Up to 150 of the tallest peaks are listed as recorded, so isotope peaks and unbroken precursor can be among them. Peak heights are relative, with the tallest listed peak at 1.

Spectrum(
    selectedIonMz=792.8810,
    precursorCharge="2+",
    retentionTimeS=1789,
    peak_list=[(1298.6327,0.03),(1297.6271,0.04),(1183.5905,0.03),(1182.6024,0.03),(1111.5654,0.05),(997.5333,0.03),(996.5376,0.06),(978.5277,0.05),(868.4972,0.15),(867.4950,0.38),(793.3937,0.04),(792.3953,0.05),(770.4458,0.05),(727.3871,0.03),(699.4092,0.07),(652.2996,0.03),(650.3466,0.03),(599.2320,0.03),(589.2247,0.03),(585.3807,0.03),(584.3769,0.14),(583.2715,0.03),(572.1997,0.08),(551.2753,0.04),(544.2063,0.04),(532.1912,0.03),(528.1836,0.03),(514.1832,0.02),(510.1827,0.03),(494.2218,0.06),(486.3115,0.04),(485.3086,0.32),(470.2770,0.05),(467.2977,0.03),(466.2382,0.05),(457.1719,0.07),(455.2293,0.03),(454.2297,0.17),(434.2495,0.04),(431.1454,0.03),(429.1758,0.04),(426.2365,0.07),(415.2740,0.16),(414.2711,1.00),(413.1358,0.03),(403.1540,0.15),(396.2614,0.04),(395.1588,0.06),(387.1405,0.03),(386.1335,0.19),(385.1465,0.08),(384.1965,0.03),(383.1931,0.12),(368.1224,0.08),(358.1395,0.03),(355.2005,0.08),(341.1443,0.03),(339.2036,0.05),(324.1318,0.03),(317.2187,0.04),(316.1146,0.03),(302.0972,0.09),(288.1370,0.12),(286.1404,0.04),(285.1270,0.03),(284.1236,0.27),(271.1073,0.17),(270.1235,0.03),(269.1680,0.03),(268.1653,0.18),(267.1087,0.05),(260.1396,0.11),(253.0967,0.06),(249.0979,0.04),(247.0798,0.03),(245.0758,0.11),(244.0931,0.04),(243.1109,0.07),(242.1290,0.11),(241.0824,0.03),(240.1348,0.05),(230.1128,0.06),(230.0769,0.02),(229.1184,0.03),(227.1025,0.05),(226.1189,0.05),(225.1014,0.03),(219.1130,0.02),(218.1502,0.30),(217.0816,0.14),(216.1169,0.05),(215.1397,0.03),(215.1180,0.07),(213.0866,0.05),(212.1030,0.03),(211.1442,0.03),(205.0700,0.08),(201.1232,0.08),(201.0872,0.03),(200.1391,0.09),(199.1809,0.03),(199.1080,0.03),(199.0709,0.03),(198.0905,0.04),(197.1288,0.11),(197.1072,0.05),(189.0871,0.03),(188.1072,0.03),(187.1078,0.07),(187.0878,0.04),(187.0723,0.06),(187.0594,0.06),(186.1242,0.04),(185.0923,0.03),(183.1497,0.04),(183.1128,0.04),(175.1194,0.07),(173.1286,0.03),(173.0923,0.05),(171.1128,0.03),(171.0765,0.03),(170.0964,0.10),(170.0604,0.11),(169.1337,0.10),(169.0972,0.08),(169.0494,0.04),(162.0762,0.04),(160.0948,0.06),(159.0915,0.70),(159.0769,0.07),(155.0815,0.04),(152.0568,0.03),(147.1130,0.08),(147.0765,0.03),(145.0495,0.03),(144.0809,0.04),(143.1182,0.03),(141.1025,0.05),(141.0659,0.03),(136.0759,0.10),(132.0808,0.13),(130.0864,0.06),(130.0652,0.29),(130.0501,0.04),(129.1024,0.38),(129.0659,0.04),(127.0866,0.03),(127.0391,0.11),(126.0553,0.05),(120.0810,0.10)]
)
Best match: WTDADEPADVAPVAK
Confidence: 99%
Modifications: none; Molecular formula: C70H105N17O25; Monoisotopic mass: 1583.7468 Da; Intensity explained: 50%; Backbone bonds with an ion: 13 of 14; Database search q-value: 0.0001; Observed mass: 1583.747 Da; Specificity: one end was not made by the enzyme
Annotation:
ion	m/z
y4	414.2711
immonium W	159.0915
y9	867.4950
y1-H2O	129.1024
y5	485.3086
y2	218.1502
int. PAD	284.1236
int. VAP	268.1653
int. PADVA	454.2297
y4 13C	415.2740
y9 13C	868.4972
y6	584.3769
b2	288.1370
int. PADV	383.1931
a2	260.1396
int. DAD	302.0972
y2-H2O	200.1391
y1	147.1130
y2-NH3	201.1232
y7	699.4092
y10	996.5376
immonium W 13C	160.0948
y1-NH3	130.0864
int. APVA	339.2036
y11	1111.5654
y8	770.4458
y10-H2O	978.5277
y5 13C	486.3115
y13	1297.6271
int. ADV	286.1404
y4-H2O	396.2614
y3	317.2187
y9^2	434.2495
int. ADE	316.1146
int. PAD 13C	285.1270
int. VAP 13C	269.1680
y6 13C	585.3807
int. PADVA 13C	455.2293
y12	1182.6024
b5	589.2247
y13 13C	1298.6327
b2-H2O	270.1235
y10 13C	997.5333
int. PADV 13C	384.1965

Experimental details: Conditions of this sample: organism: Alternaria alternata; material: resting conidia. Proteins were digested with trypsin. Instrument of acquisition: Q Exactive.